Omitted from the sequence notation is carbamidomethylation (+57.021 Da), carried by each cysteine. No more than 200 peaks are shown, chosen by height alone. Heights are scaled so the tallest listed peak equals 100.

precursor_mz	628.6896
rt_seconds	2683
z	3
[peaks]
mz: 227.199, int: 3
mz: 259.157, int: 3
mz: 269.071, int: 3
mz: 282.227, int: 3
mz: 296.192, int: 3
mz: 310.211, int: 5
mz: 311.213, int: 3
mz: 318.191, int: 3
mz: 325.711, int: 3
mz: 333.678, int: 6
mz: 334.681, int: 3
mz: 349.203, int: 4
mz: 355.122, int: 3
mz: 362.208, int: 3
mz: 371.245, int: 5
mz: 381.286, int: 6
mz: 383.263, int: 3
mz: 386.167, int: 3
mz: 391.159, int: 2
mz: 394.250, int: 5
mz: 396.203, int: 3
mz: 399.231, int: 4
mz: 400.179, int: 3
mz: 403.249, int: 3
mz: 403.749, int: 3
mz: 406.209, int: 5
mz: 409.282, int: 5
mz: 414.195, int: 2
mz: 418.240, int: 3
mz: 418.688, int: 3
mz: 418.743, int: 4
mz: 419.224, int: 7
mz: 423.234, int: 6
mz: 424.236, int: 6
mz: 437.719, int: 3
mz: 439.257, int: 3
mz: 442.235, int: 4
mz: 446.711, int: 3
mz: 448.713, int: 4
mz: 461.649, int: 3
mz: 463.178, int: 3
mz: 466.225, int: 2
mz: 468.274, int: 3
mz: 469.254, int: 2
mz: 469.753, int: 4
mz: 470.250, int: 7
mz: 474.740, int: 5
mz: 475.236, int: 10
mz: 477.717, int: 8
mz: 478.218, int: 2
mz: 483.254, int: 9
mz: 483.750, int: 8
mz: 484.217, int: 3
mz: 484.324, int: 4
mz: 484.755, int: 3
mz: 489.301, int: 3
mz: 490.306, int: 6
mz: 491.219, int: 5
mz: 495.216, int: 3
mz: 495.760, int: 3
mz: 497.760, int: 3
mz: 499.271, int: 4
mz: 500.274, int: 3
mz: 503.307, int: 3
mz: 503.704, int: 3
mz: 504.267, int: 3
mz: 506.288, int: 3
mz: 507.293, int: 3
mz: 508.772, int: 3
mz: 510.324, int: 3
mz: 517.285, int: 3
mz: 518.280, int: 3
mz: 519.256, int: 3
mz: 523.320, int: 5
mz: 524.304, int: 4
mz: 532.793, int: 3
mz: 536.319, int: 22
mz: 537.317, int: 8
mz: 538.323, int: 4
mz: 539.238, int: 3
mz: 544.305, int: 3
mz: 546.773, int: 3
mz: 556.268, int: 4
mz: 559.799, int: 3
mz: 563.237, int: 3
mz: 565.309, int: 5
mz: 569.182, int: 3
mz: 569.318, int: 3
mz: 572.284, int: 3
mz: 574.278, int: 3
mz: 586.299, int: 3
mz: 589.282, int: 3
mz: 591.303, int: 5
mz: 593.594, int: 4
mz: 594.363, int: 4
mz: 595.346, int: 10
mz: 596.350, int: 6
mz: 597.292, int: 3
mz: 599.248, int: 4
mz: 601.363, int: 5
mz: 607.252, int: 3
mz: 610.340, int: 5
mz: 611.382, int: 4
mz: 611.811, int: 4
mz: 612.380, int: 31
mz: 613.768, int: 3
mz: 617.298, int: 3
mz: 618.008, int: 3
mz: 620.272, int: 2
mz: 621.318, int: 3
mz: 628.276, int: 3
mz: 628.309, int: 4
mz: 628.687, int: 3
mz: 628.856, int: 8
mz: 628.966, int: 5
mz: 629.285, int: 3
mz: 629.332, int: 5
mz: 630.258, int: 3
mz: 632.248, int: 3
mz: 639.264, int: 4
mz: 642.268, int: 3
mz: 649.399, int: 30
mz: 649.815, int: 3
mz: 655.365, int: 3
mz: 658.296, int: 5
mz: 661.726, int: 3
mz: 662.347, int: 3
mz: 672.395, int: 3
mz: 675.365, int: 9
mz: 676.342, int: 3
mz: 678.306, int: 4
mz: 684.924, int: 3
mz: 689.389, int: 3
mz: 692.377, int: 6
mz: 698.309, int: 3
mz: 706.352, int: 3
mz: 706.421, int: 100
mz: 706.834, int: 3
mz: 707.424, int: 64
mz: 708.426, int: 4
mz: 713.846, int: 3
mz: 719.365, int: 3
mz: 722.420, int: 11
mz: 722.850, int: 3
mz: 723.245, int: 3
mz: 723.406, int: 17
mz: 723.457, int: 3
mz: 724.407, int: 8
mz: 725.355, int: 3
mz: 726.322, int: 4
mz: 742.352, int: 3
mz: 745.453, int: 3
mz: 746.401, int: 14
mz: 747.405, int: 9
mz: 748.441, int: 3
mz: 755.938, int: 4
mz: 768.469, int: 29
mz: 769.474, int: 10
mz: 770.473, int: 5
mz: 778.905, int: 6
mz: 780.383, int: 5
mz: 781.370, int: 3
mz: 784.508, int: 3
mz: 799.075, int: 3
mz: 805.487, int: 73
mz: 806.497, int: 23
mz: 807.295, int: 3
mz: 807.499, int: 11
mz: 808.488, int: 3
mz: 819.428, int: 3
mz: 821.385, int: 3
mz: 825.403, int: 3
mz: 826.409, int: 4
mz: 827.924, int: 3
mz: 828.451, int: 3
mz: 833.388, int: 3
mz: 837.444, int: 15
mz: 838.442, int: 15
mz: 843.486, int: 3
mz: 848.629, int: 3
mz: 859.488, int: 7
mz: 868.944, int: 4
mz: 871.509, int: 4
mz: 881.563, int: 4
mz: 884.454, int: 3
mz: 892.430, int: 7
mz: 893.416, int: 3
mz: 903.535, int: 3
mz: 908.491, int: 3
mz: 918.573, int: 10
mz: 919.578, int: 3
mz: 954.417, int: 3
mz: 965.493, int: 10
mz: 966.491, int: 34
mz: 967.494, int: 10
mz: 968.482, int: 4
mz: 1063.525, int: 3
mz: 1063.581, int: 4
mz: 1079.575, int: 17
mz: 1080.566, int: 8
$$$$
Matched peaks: 423.234 (y3), 536.319 (y4), 649.399 (y5), 706.421 (y6), 805.487 (y7), 403.249 (y7^2), 918.573 (y8), 524.304 (y9^2), 310.211 (b3), 409.282 (b4), 523.320 (b5), 594.363 (b6), 723.406 (b7), 837.444 (b8), 966.491 (b9), 1079.575 (b10), 406.209 (y3-17), 689.389 (y6-17), 394.250 (y7-18^2), 828.451 (y15-18^2), 506.288 (b5-17), 819.428 (b8-18), 381.286 (a4), 628.687 (p^3), 362.208 (int ITF), 383.263 (int LVGL), 414.195 (int VNAE), 707.424 (y6 isotope), 708.426 (y6 2nd isotope), 724.407 (b7 isotope), 806.497 (y7 isotope), 807.499 (y7 2nd isotope), 838.442 (b8 isotope), 919.578 (y8 isotope), 967.494 (b9 isotope)
Putative IDs:
* LPVVNAENELVGLITFR, 98%
PTMs: none | Error: -2.5 ppm | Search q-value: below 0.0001 | From protein: Inosine-5'-monophosphate dehydrogenase (guaB, A0AAI8CGY4) | Observed mass: 1883.047 Da

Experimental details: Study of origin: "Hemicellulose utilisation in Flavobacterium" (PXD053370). Derived from Flavobacterium sp. F52. Experimental condition: strain: DSM2064 (UW101); material: whole cells; medium: minimal A medium with glucose. Proteolysis: trypsin. Analysis was carried out on Orbitrap Fusion.